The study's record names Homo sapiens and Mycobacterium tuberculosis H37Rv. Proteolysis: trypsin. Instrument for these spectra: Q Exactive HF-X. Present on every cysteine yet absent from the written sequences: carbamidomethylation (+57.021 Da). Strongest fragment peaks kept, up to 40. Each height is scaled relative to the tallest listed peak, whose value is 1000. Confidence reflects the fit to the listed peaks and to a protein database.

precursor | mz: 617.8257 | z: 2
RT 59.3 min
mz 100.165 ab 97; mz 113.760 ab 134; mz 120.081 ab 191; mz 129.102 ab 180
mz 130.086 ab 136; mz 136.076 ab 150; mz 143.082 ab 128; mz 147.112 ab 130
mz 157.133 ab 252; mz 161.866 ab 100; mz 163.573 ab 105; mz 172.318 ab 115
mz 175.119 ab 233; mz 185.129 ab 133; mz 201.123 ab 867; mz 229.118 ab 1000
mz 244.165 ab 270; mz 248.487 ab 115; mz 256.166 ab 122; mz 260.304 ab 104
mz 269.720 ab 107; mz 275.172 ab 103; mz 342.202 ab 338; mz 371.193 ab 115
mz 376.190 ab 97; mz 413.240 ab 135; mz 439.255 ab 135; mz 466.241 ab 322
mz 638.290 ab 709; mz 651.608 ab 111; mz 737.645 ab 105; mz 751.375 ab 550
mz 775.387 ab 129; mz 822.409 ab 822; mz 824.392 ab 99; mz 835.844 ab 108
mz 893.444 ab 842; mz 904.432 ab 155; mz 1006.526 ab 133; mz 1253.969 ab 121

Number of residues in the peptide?
It contains 11 residues.

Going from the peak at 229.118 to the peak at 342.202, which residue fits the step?
The gap comes to 113.084. The residue that fits is leucine or isoleucine (L/I), residue mass 113.084.

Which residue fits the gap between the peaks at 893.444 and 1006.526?
The gap comes to 113.082. The residue that fits is leucine or isoleucine (L/I), residue mass 113.084.

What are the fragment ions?
136.08 is imm(Y), 143.08 is int AA, 157.13 is int LA-CO, 175.12 is y_1, 185.13 is int LA, 201.12 is a_2, 229.12 is b_2, 256.17 is int LAA, 342.20 is b_3, 376.19 is y_6++, 413.24 is b_4, 466.24 is y_3, 638.29 is y_5, 751.38 is y_6, 822.41 is y_7, 893.44 is y_8, 1006.53 is y_9

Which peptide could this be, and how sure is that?
DLLAALGDQYR
Probability correct: 0.99

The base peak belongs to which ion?
The m/z 229.118 peak is b_2, meaning the first 2 residues (DL), charge 1+.

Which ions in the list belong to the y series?
y1, y3, y5, y6, y7, y8 and y9.